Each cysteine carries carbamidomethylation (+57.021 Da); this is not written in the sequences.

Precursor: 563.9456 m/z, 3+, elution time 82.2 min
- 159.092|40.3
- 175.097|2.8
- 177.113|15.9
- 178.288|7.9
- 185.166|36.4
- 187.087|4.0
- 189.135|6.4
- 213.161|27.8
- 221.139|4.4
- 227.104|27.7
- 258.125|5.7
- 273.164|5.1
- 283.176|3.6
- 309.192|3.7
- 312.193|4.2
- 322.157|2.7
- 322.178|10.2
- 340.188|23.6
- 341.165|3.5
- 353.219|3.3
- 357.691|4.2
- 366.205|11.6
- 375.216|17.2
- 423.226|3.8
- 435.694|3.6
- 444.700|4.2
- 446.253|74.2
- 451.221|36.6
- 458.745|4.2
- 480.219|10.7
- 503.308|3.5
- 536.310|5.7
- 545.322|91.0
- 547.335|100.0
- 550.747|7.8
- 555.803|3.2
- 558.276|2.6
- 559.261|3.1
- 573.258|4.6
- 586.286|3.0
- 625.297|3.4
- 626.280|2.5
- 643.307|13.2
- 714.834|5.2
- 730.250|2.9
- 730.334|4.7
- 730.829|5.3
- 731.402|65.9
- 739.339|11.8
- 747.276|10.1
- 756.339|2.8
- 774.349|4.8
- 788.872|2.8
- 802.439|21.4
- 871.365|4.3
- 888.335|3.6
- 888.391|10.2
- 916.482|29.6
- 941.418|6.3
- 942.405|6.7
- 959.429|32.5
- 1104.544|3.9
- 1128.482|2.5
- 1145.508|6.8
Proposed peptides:
#1 IVSDGNGMNAWVAWR(me) (fairly confident)
Mods: methylation on R15 | Molecular formula: C75H112N22O21S | Error: +3.3 ppm | Share of listed intensity explained: 64% | Cleavages seen: 11 of 14 | Species: Gallus gallus | Residues the ladder does not order: S3-N6
What each peak is:
- 159.092|40.3 Imm-W
- 175.097|2.8 n/a
- 177.113|15.9 n/a
- 178.288|7.9 n/a
- 185.166|36.4 a2
- 187.087|4.0 n/a
- 189.135|6.4 y1
- 213.161|27.8 b2
- 221.139|4.4 n/a
- 227.104|27.7 n/a
- 258.125|5.7 internal AW
- 273.164|5.1 y4^2+
- 283.176|3.6 n/a
- 309.192|3.7 n/a
- 312.193|4.2 n/a
- 322.157|2.7 n/a
- 322.178|10.2 n/a
- 340.188|23.6 n/a
- 341.165|3.5 n/a
- 353.219|3.3 n/a
- 357.691|4.2 y5-NH3^2+
- 366.205|11.6 y5^2+
- 375.216|17.2 y2
- 423.226|3.8 n/a
- 435.694|3.6 n/a
- 444.700|4.2 n/a
- 446.253|74.2 y3
- 451.221|36.6 n/a
- 458.745|4.2 y7^2+
- 480.219|10.7 n/a
- 503.308|3.5 n/a
- 536.310|5.7 n/a
- 545.322|91.0 y4
- 547.335|100.0 n/a
- 550.747|7.8 n/a
- 555.803|3.2 n/a
- 558.276|2.6 prec-NH3^3+
- 559.261|3.1 n/a
- 573.258|4.6 n/a
- 586.286|3.0 b6
- 625.297|3.4 b7-H2O
- 626.280|2.5 b7-NH3
- 643.307|13.2 b7
- 714.834|5.2 n/a
- 730.250|2.9 n/a
- 730.334|4.7 y13-H2O^2+
- 730.829|5.3 y13-NH3^2+
- 731.402|65.9 y5
- 739.339|11.8 y13^2+
- 747.276|10.1 n/a
- 756.339|2.8 b8-H2O
- 774.349|4.8 b8
- 788.872|2.8 y14^2+
- 802.439|21.4 y6
- 871.365|4.3 b9-NH3
- 888.335|3.6 n/a
- 888.391|10.2 b9
- 916.482|29.6 y7
- 941.418|6.3 b10-H2O
- 942.405|6.7 b10-NH3
- 959.429|32.5 b10
- 1104.544|3.9 y9
- 1128.482|2.5 b11-NH3
- 1145.508|6.8 b11

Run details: Material from Escherichia coli was analysed. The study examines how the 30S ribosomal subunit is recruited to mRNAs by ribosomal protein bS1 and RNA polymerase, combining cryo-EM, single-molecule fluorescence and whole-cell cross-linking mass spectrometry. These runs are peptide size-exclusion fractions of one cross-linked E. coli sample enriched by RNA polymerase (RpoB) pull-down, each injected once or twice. Sample conditions: fraction: peptide SEC fraction 11. The peptides result from digestion with trypsin. Recorded with HCD fragmentation (instrument: Orbitrap Fusion Lumos).